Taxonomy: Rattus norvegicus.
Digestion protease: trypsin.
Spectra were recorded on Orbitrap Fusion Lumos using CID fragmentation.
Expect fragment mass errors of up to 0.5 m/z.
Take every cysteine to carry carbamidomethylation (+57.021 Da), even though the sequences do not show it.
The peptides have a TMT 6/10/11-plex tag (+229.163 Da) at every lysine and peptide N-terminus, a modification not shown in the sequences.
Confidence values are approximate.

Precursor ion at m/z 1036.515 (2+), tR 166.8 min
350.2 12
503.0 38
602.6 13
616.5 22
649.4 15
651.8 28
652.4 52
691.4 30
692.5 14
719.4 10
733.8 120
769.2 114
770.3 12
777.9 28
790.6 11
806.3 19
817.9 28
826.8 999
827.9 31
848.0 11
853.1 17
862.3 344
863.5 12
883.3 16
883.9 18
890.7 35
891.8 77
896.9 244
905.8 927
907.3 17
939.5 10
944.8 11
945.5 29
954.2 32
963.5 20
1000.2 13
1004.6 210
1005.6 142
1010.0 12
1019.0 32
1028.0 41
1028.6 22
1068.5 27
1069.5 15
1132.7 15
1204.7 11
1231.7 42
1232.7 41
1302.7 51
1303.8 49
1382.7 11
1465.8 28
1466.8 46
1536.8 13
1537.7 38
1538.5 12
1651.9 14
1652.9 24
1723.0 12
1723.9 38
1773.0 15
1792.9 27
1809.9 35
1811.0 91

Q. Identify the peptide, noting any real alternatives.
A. ASFRPTDQVAYADASPF
Confidence: 0.99

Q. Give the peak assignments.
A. 350.2 -> y3 | 616.5 -> b9²⁺ | 691.4 -> b4 | 692.5 -> b4+i | 733.8 -> b11²⁺ | 769.2 -> y14²⁺ or b12²⁺ | 826.8 -> b13²⁺ | 862.3 -> b14²⁺ | 896.9 -> b15-NH3²⁺ or b15-H2O²⁺ | 905.8 -> b15²⁺ | 1004.6 -> b7 | 1005.6 -> b7+i | 1068.5 -> y10 | 1069.5 -> y10+i | 1132.7 -> b8 | 1231.7 -> b9 | 1232.7 -> b9+i | 1302.7 -> b10 | 1303.8 -> b10+i | 1465.8 -> b11 | 1537.7 -> y14 | 1651.9 -> b13 | 1723.0 -> b14 | 1792.9 -> b15-NH3 | 1809.9 -> b15

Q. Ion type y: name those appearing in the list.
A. y3, y10 and y14.

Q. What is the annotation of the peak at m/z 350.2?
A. At m/z 350.2: y3, corresponding to the last 3 residues (SPF), charge 1+.